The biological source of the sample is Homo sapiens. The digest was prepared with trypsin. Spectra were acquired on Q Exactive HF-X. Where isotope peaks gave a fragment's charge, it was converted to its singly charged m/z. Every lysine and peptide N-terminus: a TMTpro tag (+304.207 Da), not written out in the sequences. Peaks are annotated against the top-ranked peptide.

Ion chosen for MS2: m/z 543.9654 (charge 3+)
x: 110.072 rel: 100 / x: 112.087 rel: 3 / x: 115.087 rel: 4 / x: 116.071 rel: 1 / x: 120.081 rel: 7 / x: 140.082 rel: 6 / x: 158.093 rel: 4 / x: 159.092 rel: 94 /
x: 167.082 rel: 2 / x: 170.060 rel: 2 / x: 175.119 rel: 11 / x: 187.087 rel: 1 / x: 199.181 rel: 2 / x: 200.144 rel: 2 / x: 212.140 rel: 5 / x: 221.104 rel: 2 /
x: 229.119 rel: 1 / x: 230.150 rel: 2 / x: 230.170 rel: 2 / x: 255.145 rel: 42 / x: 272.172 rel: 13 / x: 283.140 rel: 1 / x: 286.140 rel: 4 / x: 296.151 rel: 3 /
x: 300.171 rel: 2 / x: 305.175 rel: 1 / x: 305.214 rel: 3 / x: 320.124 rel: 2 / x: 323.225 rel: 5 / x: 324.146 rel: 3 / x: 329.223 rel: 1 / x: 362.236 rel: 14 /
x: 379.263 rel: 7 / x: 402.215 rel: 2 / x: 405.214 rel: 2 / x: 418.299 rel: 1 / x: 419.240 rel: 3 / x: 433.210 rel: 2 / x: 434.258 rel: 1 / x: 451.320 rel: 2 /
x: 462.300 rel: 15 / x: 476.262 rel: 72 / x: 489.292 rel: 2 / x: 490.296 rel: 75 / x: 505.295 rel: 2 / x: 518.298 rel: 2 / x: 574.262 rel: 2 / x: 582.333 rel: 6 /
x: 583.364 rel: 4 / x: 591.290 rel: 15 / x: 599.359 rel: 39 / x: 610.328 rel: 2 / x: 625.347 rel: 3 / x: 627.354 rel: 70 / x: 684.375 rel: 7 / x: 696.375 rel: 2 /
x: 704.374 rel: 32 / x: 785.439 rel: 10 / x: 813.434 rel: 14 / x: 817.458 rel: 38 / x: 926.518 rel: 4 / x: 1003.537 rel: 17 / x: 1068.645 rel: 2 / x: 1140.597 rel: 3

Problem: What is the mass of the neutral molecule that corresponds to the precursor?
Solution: 1628.874 Da, which is the difference m/z − 1.00728 multiplied by 3.

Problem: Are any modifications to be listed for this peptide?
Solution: The answer is no.

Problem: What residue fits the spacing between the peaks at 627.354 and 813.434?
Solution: Gap: 186.080 | Match: tryptophan (W) | Residue mass: 186.079

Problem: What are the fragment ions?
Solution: 175.119 -> y1 +R, 272.172 -> y2 +P, 419.240 -> y3 +F, 476.262 -> y4 +G, 591.290 -> y5 +D, 296.151 -> y5++, 704.374 -> y6 +L, 817.458 -> y7 +L, 1003.537 -> y8 +W, 1140.597 -> y9 +H, 362.236 -> b1 +G, 490.296 -> b2 +Q, 627.354 -> b3 +H, 813.434 -> b4 +W, 926.518 -> b5 +L, 158.093 -> y1-NH3, 255.145 -> y2-NH3, 402.215 -> y3-NH3, 574.262 -> y5-NH3, 610.328 -> b3-NH3, 305.175 -> b3-H2O++, 462.300 -> a2, 599.359 -> a3, 785.439 -> a4, 229.119 -> LD internal, 286.140 -> LDG internal, 300.171 -> WL internal, 320.124 -> DGF internal, 324.146 -> HW internal, 433.210 -> LDGF internal, 110.072 -> Imm-H, 112.087 -> Imm-R-NH3, 120.081 -> Imm-F, 159.092 -> Imm-W, 305.214 -> cleaved tag

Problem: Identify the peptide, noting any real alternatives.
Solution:
1. GQHWLLDGFPR, probability 99%

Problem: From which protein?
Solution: Adenylate kinase 4, mitochondrial (AK4, P27144), residues 82 to 92.

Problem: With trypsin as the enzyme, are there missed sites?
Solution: The peptide contains none.

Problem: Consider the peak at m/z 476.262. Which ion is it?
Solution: At m/z 476.262: y4, corresponding to the last 4 residues (GFPR), charge 1+.